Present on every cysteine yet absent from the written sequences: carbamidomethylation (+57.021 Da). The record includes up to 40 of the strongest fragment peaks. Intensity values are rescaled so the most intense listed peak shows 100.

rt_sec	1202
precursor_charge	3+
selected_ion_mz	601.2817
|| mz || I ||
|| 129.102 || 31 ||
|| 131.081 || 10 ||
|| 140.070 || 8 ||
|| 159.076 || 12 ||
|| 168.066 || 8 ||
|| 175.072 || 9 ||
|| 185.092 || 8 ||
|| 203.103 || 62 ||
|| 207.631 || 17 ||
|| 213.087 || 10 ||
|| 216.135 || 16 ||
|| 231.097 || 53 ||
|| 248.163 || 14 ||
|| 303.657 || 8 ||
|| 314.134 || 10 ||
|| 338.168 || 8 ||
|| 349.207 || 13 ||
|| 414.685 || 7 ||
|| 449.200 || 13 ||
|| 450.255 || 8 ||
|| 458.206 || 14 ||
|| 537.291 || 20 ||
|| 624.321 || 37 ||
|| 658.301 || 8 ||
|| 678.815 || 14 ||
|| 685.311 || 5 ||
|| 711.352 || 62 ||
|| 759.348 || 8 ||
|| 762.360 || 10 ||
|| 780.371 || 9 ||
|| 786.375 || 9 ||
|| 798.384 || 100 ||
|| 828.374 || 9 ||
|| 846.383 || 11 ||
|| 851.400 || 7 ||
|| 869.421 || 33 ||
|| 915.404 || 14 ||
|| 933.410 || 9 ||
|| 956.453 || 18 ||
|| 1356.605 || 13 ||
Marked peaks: 129.102 -> y(1)-H2O, 131.081 -> internal-SA-CO, 159.076 -> internal-SA, 175.072 -> internal-SS, 203.103 -> a(2), 213.087 -> b(2)-H2O, 216.135 -> internal-SK, 231.097 -> b(2), 248.163 -> y(2), 303.657 -> y(6)-H2O++, 314.134 -> internal-PDT, 349.207 -> y(3), 414.685 -> b(8)-H2O++, 450.255 -> y(4), 458.206 -> b(9)-H2O++, 537.291 -> y(5), 624.321 -> y(6), 658.301 -> b(6), 678.815 -> y(14)++, 711.352 -> y(7), 759.348 -> b(7), 780.371 -> y(8)-H2O, 786.375 -> y(16)++, 798.384 -> y(8), 828.374 -> b(17)++, 846.383 -> b(8), 851.400 -> y(9)-H2O, 869.421 -> y(9), 915.404 -> b(9)-H2O, 933.410 -> b(9), 956.453 -> y(10), 1356.605 -> y(14)
Peptide matches:
  TESKPDTSSASSSSTTTK, confident, 99%
Mods: none
Molecular formula: C70H120N20O35
Precursor error: +0.4 ppm
Explained intensity: 90%
Taxon: Amycolatopsis mediterranei
Precursor neutral mass: 1800.823 Da
Residues whose order the peaks leave open: T1-E2, S3-K4, P5-D6

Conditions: The sample was obtained from Amycolatopsis mediterranei S699. Experimental condition: material: cells. Enzyme used for proteolysis: trypsin. Mass spectrometer used: Q Exactive.